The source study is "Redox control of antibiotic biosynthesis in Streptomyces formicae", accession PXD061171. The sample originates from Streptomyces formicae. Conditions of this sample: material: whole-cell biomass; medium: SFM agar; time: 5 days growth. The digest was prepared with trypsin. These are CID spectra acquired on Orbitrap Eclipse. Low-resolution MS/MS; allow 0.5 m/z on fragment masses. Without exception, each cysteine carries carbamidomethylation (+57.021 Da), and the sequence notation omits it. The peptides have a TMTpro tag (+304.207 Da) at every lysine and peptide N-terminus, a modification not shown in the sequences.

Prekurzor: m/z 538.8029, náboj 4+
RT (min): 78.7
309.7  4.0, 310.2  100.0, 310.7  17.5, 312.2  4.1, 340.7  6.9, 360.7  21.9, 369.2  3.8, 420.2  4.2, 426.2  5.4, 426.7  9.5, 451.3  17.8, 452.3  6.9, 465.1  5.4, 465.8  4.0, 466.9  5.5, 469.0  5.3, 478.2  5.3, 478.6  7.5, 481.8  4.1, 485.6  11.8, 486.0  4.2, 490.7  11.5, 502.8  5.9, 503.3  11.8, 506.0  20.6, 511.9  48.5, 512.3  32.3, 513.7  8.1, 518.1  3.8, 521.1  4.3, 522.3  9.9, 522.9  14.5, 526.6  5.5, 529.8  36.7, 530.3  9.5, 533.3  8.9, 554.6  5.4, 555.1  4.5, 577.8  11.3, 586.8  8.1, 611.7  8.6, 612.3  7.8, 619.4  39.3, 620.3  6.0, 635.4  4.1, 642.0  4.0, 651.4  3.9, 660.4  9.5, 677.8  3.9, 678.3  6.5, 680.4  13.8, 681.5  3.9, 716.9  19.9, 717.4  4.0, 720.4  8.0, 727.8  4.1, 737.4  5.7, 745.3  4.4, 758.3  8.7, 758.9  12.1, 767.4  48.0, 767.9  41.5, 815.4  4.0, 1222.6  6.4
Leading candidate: DIFGDQQNPLTPAK, probability 0.99
Modifications: only the fixed ones; Theoretical neutral mass: 2151.1821 Da; Precursor mass error: +0.2 ppm; Share of listed intensity explained: 47%; Bond coverage: 12 of 13; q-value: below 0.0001; From protein: Putative membrane protein (KY5_2011c, A0A291Q5N9); Location: 237-250; Organism: Streptomyces formicae
Annotated peaks:
451.3  y1
522.3  y2
619.4  y3
310.2  y3^2
720.4  y4
465.8  y6^2
522.9  y7^2
586.8  y8^2
420.2  b1
533.3  b2
680.4  b3
737.4  b4
490.7  b6^2
1222.6  b8
611.7  b8^2
660.4  b9^2
716.9  b10^2
767.4  b11^2
577.8  y8-H2O^2
758.3  b11-H2O^2
452.3  y1 iso1
620.3  y3 iso1
681.5  b3 iso1